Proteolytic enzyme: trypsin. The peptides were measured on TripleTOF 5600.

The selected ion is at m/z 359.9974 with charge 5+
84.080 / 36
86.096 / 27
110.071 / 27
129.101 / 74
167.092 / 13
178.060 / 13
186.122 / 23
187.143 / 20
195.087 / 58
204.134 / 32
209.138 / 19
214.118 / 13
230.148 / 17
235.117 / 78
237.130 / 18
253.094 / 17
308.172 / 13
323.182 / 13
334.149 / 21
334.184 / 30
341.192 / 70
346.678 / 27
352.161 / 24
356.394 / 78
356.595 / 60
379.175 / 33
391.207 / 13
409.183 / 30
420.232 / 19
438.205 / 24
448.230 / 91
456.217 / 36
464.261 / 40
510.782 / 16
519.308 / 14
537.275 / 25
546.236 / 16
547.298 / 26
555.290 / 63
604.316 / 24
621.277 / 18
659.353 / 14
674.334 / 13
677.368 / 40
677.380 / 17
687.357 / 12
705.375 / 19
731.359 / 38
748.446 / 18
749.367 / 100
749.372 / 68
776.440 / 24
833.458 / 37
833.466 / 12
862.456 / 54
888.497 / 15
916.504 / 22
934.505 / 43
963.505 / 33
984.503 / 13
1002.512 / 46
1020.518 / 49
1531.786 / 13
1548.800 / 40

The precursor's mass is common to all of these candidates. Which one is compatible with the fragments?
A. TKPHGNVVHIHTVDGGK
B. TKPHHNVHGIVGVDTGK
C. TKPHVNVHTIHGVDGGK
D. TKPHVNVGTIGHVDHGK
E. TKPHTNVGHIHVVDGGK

Option D.

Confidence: 99%
Fragment assignments: 84.08 is immonium K-NH3, 86.10 is immonium L/I, 110.07 is immonium H, 129.10 is y1-H2O+, 167.09 is int. GH-CO, 186.12 is y2-H2O+, 195.09 is int. GH, 204.13 is y2+, 214.12 is int. VN, 230.15 is b2+, 235.12 is int. PH, 253.09 is int. DH, 308.17 is int. IGH, 323.18 is y3-H2O+, 341.19 is y3+, 346.68 is y6++, 352.16 is int. HVD, 356.39 is precursor-H2O^5, 356.60 is precursor-NH3^5, 409.18 is int. GHVD, 438.21 is y4-H2O+, 448.23 is int. PHVN, 456.22 is y4+, 464.26 is b4+, 537.28 is y5-H2O+, 547.30 is int. PHVNV, 555.29 is y5+, 604.32 is int. PHVNVG, 659.35 is b6-H2O+, 674.33 is y6-H2O+, 677.37 is b6+, 731.36 is y7-H2O+, 748.45 is a7+, 749.37 is y7+, 776.44 is b7+, 833.47 is b8+, 862.46 is y8+, 916.50 is b9-H2O+, 934.51 is b9+, 963.51 is y9+, 1002.51 is y10-H2O+, 1020.52 is y10+, 1548.80 is y15-H2O+